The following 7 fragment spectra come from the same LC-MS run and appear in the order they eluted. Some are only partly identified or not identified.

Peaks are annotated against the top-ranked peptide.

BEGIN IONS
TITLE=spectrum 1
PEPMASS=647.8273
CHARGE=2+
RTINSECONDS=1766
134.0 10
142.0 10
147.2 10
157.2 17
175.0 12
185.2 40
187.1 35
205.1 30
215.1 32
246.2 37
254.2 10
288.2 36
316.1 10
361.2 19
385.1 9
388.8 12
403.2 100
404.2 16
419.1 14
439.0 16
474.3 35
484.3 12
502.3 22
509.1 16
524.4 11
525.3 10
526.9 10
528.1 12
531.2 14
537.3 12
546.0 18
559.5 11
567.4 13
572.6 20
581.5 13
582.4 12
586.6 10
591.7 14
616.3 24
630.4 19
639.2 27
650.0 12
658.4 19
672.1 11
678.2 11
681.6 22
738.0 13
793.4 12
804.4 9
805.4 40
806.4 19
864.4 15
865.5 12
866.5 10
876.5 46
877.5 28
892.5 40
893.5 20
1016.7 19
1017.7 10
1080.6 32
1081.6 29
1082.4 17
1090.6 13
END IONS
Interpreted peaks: 403.2 = y4, 876.5 = y8, 805.4 = y7, 892.5 = b8, 288.2 = y3-H2O, 187.1 = a2, 1080.6 = y10, 215.1 = b2, 205.1 = y2, 877.5 = y8 M+1, 502.3 = y5, 893.5 = b8 M+1, 806.4 = y7 M+1, 658.4 = y6, 439.0 = y8^2, 404.2 = y4 M+1, 419.1 = b4, 1090.6 = b10, 484.3 = y5-H2O, 793.4 = b7, 254.2 = b3-H2O, 134.0 = y1
Peptide: LTGM(+15.99)AFRVPTAD
ID confidence: firm, 99%

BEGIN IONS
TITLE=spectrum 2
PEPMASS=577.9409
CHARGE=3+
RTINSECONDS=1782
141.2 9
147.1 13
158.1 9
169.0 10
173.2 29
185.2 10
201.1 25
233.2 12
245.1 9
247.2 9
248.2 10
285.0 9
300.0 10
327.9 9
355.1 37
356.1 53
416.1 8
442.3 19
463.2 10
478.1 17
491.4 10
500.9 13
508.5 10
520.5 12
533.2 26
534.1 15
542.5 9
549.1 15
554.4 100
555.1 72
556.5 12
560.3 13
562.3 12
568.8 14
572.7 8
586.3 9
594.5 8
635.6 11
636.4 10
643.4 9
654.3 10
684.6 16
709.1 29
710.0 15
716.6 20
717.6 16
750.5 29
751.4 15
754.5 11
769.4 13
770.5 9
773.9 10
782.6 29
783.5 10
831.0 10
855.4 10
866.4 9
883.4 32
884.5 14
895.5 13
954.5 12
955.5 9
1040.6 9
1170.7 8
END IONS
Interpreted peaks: 554.4 = y14^3, 883.4 = y7, 709.1 = y12^2, 750.5 = b7, 782.6 = y13^2, 442.3 = y7^2, 751.4 = b7 M+1, 884.5 = y7 M+1, 147.1 = y1, 769.4 = y6, 520.5 = y9^2, 562.3 = b5, 635.6 = y11^2, 831.0 = y14^2, 169.0 = b2, 248.2 = y2, 654.3 = y5, 463.2 = b4, 327.9 = y5^2, 1170.7 = y10
Peptide: APM(+15.99)FVMGVNDDKYTK
ID confidence: good, 85%
Could also be: APMFVM(+15.99)GVNDDKYTK, speculative, 10%

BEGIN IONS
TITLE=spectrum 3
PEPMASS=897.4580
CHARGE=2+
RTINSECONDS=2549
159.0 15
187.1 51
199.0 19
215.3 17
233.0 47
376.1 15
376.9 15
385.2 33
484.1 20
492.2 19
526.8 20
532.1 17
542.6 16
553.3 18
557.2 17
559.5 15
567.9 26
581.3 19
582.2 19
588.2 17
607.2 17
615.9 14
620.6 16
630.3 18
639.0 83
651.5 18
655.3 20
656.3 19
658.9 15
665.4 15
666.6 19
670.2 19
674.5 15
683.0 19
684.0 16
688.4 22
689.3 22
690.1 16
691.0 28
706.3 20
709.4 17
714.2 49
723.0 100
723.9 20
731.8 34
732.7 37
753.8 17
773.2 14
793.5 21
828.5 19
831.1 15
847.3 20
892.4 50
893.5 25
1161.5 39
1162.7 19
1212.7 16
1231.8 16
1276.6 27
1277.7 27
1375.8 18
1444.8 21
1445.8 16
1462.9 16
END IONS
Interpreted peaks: 723.0 = b14-H2O^2, 639.0 = b12^2, 187.1 = a2, 892.4 = b8, 233.0 = y2, 1161.5 = b11, 731.8 = b14^2, 1276.6 = b12, 1277.7 = b12 M+1, 893.5 = b8 M+1, 688.4 = y13^2 or b13^2, 1444.8 = b14-H2O, 793.5 = b7, 581.3 = b11^2, 1162.7 = b11 M+1, 1375.8 = y13 or b13, 1445.8 = b14-H2O M+1
Peptide: LTGM(+15.99)AFRVPTADVSVVD
ID confidence: firm, 99%

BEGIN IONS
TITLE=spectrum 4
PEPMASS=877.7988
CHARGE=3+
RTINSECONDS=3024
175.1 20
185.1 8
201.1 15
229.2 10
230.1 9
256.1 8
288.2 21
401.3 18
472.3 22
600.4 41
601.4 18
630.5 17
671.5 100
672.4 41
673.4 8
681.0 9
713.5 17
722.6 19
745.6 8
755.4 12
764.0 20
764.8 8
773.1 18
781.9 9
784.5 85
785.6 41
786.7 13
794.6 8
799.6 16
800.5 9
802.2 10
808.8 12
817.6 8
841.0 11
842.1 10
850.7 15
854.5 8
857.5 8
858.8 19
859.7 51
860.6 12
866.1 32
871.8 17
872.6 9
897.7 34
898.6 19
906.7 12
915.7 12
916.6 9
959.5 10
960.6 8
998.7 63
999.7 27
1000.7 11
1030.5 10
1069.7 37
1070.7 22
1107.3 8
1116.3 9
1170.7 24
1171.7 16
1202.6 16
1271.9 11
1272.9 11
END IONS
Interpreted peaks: 671.5 = y6, 784.5 = y7, 998.7 = y9, 600.4 = y5, 672.4 = y6 M+1, 785.6 = y7 M+1, 1069.7 = y10, 897.7 = y8, 999.7 = y9 M+1, 1170.7 = y11, 472.3 = y4, 1070.7 = y10 M+1, 288.2 = y2, 764.0 = y15-H2O^2, 175.1 = y1, 722.6 = b15-H2O^2, 898.6 = y8 M+1, 773.1 = y15^2 or b16-H2O^2, 601.4 = y5 M+1, 401.3 = b4 or y3, 630.5 = b6 or b13^2, 1202.6 = b12, 1171.7 = y11 M+1, 915.7 = b19-H2O^2, 1271.9 = y12, 1272.9 = y12 M+1, 229.2 = b2, 1030.5 = b10, 959.5 = b9, 1116.3 = y22^2 or b23^2, 781.9 = b16^2, 681.0 = b14^2, 817.6 = b17^2, 745.6 = b7
Peptide: EVATKTN(+0.98)DVAGDGTTTATLLAQAIIR
ID confidence: good, 85%
Could also be: anything else, speculative, 15%

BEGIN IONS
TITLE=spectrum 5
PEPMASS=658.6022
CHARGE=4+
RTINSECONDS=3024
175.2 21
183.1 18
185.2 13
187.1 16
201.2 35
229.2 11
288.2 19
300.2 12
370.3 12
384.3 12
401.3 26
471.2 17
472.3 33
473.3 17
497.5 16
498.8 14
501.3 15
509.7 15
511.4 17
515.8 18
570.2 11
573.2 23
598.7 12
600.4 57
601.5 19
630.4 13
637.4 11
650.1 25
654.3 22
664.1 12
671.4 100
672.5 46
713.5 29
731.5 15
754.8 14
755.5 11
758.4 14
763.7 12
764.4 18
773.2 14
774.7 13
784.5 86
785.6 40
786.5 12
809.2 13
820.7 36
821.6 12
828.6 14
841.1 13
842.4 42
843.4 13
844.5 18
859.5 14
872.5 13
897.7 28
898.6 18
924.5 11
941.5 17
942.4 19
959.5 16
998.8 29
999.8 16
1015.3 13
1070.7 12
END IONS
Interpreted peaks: 671.4 = y6, 784.5 = y7, 600.4 = y5, 672.5 = y6 M+1, 842.4 = b8-H2O, 785.6 = y7 M+1, 201.2 = a2, 472.3 = y4, 998.8 = y9, 897.7 = y8, 401.3 = y3, 175.2 = y1, 288.2 = y2, 601.5 = y5 M+1, 942.4 = b9-NH3, 515.8 = b10^2, 898.6 = y8 M+1, 941.5 = b9-H2O, 959.5 = b9, 999.8 = y9 M+1, 731.5 = b15^2, 501.3 = a5, 630.4 = b6, 300.2 = b3, 384.3 = y3-NH3, 229.2 = b2, 924.5 = b19^2
Peptide: EVATKTN(+0.98)DVAGDGTTTATLLAQAIIR
ID confidence: fair, 75%
Could also be: anything else, speculative, 25%

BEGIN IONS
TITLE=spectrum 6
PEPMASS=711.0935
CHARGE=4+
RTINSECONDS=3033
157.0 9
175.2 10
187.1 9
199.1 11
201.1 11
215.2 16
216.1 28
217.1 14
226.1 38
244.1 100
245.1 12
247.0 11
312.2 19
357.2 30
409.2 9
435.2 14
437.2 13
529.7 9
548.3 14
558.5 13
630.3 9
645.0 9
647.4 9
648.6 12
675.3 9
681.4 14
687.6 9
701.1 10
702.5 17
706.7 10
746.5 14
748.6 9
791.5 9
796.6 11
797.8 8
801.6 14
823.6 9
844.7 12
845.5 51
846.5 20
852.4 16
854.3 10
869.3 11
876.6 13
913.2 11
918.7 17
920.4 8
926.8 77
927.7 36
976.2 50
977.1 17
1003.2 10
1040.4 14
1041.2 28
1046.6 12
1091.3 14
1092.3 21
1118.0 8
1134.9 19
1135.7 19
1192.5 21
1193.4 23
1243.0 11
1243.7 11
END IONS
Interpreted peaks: -
Peptide: unidentified

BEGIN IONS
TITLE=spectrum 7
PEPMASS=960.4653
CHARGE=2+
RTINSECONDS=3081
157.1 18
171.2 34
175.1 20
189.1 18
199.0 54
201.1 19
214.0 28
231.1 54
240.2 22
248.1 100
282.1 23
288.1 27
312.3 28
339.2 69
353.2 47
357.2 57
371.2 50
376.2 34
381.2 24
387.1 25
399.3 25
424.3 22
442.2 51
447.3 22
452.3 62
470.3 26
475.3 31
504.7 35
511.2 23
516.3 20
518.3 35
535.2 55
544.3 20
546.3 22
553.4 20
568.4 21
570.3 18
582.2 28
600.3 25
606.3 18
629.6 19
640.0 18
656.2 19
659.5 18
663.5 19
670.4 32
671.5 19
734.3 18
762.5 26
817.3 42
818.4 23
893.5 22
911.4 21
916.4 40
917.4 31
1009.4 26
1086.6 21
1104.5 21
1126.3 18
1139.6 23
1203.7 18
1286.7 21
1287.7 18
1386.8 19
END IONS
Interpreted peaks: 248.1 = y2, 452.3 = b5-H2O, 535.2 = y5, 199.0 = b2, 231.1 = y2-NH3, 371.2 = a4, 171.2 = a2, 312.3 = b3, 470.3 = b5, 1009.4 = y9, 399.3 = b4, 387.1 = y4-NH3, 381.2 = b4-H2O, 1139.6 = b12, 893.5 = b10-H2O, 911.4 = b10, 1286.7 = b13, 1287.7 = b13 M+1
Peptide: VVISAPSADAPMFVMGVND
ID confidence: firm, 99%

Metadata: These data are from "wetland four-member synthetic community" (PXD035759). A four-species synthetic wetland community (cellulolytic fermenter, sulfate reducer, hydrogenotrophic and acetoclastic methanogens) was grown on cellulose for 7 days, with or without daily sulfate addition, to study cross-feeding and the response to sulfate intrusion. Cell pellets lysed in SDS/DTT buffer at 60 °C, TCA/acetone precipitation, filter-aided sample preparation with Trypsin/LysC digestion; 2D-LC-MS/MS, label-free, on an Orbitrap instrument. Sample conditions: organism: Ruminiclostridium cellulolyticum + Desulfovibrio vulgaris + Methanospirillum hungatei + Methanosaeta concilii; strain: H10 + Hildenborough + JF-1 + GP6; material: cells (quad-culture cell pellet); medium: modified VM medium with 10 g/L cellulose. The protease here was trypsin. The fragmentation method was HCD, and the measurements were made on LTQ Orbitrap Elite. Fragment m/z values are accurate only to about 0.5.